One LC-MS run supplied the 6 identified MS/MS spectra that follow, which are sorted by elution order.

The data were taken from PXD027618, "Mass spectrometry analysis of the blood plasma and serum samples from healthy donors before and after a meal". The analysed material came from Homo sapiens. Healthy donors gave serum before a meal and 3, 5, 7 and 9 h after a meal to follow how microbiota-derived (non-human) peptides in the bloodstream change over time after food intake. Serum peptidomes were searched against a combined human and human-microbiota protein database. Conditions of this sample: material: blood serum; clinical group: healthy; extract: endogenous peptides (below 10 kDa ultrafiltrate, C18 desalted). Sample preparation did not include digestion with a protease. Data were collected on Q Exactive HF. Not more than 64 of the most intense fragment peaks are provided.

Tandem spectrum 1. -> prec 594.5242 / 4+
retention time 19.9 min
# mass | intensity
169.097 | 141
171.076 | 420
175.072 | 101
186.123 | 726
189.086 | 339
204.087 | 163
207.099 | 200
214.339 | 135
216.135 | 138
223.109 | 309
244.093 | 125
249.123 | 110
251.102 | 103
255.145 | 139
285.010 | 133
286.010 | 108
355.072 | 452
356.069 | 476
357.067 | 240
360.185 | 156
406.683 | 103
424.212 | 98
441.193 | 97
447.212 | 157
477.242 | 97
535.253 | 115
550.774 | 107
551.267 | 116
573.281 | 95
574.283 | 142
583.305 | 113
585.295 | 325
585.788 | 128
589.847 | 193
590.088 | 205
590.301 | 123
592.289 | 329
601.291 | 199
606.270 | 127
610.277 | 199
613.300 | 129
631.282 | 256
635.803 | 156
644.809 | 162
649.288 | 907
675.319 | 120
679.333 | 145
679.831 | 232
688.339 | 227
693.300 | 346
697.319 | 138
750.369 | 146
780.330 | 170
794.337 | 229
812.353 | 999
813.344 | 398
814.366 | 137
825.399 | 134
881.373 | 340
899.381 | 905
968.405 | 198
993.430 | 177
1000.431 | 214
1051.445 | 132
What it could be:
1. GKSSSYSKQFTSSTSYNRGDST - 0.99
Labelled peaks: 169.097 = b2-NH3+, 175.072 = internal SS, 186.123 = b2+, 189.086 = y2-H2O+, 207.099 = y2+, 216.135 = internal KS, 223.109 = internal SY-CO, 249.123 = internal FT, 251.102 = internal SY, 255.145 = b3-H2O+, 360.185 = b4+, 406.683 = y7++, 441.193 = y8-H2O++, 447.212 = b5+, 477.242 = b9++, 535.253 = y5+, 550.774 = b10++, 551.267 = b10++ isotope, 592.289 = b6-H2O+, 601.291 = b11++, 610.277 = b6+, 631.282 = y6-H2O+, 635.803 = b12-H2O++, 644.809 = b12++, 649.288 = y6+, 679.333 = b13-H2O++, 679.831 = b13-NH3++, 688.339 = b13++, 697.319 = b7+, 794.337 = y7-H2O+, 812.353 = y7+, 813.344 = y7+ isotope, 825.399 = b8+, 881.373 = y8-H2O+, 899.381 = y8+, 1000.431 = y9+

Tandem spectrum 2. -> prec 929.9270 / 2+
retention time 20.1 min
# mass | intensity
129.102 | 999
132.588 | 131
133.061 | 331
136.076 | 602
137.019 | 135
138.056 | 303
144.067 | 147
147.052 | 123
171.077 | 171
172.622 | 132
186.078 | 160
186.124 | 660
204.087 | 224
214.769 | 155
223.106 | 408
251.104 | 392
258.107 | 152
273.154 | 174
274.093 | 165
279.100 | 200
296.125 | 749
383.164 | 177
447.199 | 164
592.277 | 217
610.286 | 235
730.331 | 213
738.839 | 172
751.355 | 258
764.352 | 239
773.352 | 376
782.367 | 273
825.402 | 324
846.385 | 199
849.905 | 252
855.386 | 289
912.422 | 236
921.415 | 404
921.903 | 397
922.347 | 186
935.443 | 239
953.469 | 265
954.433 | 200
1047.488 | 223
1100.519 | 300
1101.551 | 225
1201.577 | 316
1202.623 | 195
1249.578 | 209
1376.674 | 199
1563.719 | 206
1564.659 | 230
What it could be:
1. GKSSSYSKQFTSSTSYN - 0.99
Labelled peaks: 133.061 = y1+, 136.076 = Imm-Y, 186.124 = b2+, 223.106 = internal SY-CO, 251.104 = internal SY, 273.154 = b3+, 279.100 = y2-NH3+, 296.125 = y2+, 383.164 = y3+, 592.277 = b6-H2O+, 610.286 = b6+, 730.331 = b14-NH3++, 738.839 = b14++, 773.352 = b15-H2O++, 782.367 = b15++, 825.402 = b8+, 855.386 = b16-NH3++, 921.415 = precursor-NH3++, 921.903 = precursor-NH3++ isotope, 935.443 = b9-H2O+, 953.469 = b9+, 1100.519 = b10+, 1201.577 = b11+, 1249.578 = y11+, 1563.719 = b15+

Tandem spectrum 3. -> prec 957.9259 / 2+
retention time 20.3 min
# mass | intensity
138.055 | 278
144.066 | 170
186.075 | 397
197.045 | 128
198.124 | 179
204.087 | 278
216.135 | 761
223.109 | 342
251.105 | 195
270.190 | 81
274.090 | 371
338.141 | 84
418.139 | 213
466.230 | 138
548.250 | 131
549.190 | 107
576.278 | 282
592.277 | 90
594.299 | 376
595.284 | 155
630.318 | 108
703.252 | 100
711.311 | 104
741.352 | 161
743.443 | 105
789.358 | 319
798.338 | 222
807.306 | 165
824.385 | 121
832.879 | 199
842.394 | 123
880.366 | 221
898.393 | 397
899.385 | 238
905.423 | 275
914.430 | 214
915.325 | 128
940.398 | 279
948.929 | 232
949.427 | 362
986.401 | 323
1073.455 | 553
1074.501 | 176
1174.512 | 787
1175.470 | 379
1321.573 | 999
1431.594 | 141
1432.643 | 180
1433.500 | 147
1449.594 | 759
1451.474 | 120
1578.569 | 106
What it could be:
1. SYSKQFTSSTSYNRGDS - 0.99
Labelled peaks: 198.124 = internal SK-H2O, 216.135 = internal SK, 223.109 = a2+, 251.105 = b2+, 338.141 = b3+, 466.230 = b4+, 548.250 = y5+, 576.278 = b5-H2O+, 594.299 = b5+, 711.311 = y6+, 741.352 = b6+, 789.358 = y14++, 798.338 = y7+, 824.385 = b7-H2O+, 832.879 = y15++, 842.394 = b7+, 899.385 = y8+, 905.423 = b16++, 914.430 = y16++, 948.929 = precursor-H2O++, 949.427 = precursor-NH3++, 986.401 = y9+, 1073.455 = y10+, 1174.512 = y11+, 1321.573 = y12+, 1431.594 = y13-H2O+, 1432.643 = y13-NH3+, 1449.594 = y13+

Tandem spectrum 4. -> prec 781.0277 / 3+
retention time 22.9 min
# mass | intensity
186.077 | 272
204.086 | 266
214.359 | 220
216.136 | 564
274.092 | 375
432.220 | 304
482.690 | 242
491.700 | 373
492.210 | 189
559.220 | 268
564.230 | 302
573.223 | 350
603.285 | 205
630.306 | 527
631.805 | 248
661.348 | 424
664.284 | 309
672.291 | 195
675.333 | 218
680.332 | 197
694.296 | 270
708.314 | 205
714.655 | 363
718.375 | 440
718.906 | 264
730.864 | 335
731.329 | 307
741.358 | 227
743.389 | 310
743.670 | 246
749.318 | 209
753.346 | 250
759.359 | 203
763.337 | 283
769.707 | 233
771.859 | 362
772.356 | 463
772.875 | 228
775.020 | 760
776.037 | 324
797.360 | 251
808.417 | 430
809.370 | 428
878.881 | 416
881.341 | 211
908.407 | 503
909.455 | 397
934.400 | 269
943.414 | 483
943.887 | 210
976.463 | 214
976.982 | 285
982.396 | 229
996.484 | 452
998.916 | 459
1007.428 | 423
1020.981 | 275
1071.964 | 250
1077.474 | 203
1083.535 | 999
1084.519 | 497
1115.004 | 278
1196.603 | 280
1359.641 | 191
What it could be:
1. TSSDHTDHTYLSSTFTKGERA - 0.90
Labelled peaks: 432.220 = y4+, 482.690 = b9-H2O++, 491.700 = b9++, 492.210 = b9++ isotope, 564.230 = b10-H2O++, 573.223 = b10++, 661.348 = y6+, 664.284 = b12-H2O++, 680.332 = y12++, 730.864 = y13++, 775.020 = precursor-H2O+++, 808.417 = y7+, 881.341 = b8+, 909.455 = y8+, 982.396 = b9+, 996.484 = y9+, 1083.535 = y10+, 1196.603 = y11+, 1359.641 = y12+

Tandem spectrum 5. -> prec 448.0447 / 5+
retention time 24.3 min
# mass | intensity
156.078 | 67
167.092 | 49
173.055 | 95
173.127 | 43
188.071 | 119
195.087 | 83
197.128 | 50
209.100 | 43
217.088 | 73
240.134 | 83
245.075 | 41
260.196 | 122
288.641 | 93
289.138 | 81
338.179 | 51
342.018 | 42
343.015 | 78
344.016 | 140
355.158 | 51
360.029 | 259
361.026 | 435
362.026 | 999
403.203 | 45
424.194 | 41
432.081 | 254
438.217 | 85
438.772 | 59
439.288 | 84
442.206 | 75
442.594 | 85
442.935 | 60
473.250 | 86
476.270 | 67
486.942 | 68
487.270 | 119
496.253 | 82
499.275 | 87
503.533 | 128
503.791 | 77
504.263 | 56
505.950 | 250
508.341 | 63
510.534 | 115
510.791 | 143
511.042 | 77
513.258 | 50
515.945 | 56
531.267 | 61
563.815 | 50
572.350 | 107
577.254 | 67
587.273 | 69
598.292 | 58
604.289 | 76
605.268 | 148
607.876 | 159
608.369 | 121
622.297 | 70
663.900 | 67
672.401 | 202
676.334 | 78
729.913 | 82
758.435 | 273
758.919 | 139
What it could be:
1. QKDSYVGDEAQSKRGILTLK - 0.90
Labelled peaks: 240.134 = b2-NH3+, 260.196 = y2+, 355.158 = b3-NH3+, 442.206 = b4-NH3+, 486.942 = y13+++, 487.270 = y13+++ isotope, 505.950 = y14+++, 508.341 = y9++, 572.350 = y10++, 604.289 = b5-H2O+, 605.268 = b5-NH3+, 607.876 = y11++, 608.369 = y11++ isotope, 622.297 = b5+, 663.900 = y12-NH3++, 672.401 = y12++, 729.913 = y13++, 758.435 = y14++

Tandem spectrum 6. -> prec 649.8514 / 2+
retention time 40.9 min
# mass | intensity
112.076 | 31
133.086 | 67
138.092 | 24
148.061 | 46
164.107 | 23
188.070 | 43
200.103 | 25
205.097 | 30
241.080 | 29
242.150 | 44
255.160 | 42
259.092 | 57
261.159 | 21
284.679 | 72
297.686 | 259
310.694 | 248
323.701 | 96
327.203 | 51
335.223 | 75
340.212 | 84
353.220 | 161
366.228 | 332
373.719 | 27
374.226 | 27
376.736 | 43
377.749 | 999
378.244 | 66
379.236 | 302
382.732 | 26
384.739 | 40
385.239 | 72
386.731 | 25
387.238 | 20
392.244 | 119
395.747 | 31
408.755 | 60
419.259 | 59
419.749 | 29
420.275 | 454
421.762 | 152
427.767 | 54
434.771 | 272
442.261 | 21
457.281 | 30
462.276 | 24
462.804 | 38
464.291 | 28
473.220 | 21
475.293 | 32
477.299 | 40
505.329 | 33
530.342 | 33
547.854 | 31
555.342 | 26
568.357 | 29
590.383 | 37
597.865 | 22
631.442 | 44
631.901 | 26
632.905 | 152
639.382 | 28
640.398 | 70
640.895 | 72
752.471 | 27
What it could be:
1. VGGIAQIIAAQEE - 0.90
Labelled peaks: 148.061 = y1+, 259.092 = y2-H2O+, 327.203 = b4+, 639.382 = b7+, 752.471 = b8+